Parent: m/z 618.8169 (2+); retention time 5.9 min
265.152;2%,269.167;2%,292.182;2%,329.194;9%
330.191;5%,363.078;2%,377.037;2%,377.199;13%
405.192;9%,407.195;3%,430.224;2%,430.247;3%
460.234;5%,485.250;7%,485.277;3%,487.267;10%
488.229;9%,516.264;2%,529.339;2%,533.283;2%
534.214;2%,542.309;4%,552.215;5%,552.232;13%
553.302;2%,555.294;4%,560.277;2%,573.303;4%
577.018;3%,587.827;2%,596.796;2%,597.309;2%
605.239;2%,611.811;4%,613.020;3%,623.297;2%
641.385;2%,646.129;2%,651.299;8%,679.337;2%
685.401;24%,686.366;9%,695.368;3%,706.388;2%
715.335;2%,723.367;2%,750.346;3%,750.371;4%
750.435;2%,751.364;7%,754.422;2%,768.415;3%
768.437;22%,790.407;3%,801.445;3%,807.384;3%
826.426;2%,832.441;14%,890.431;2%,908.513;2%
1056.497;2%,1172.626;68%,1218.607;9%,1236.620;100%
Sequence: [-17.0265]-QGVHM[+15.9949]VVGTPGR 99%
Modifications: cyclisation to pyroglutamate on the N-terminus and oxidation on M5
Calculated monoisotopic mass: 1235.6081 Da
Intensity explained: 52%
Precursor neutral mass: 1235.619 Da
Order not fixed by the main ion series: Q1-V3, P10-R12
Peak identities:
265.152;2% ?,269.167;2% ?,292.182;2% ?,329.194;9% y3
330.191;5% ?,363.078;2% ?,377.037;2% ?,377.199;13% a4
405.192;9% b4,407.195;3% ?,430.224;2% ?,430.247;3% y4
460.234;5% ?,485.250;7% y9 2+,485.277;3% ?,487.267;10% y5
488.229;9% b5-CH4SO,516.264;2% ?,529.339;2% ?,533.283;2% ?
534.214;2% b5-H2O,542.309;4% ?,552.215;5% ?,552.232;13% b5
553.302;2% ?,555.294;4% ?,560.277;2% ?,573.303;4% ?
577.018;3% ?,587.827;2% ?,596.796;2% ?,597.309;2% ?
605.239;2% ?,611.811;4% ?,613.020;3% ?,623.297;2% ?
641.385;2% ?,646.129;2% ?,651.299;8% b6,679.337;2% ?
685.401;24% y7,686.366;9% b7-CH4SO,695.368;3% ?,706.388;2% ?
715.335;2% ?,723.367;2% ?,750.346;3% ?,750.371;4% b7
750.435;2% ?,751.364;7% ?,754.422;2% ?,768.415;3% ?
768.437;22% ?,790.407;3% ?,801.445;3% ?,807.384;3% b8
826.426;2% ?,832.441;14% y8,890.431;2% b9-H2O,908.513;2% ?
1056.497;2% ?,1172.626;68% ?,1218.607;9% ?,1236.620;100% prec

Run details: Proteins were proteolysed with trypsin.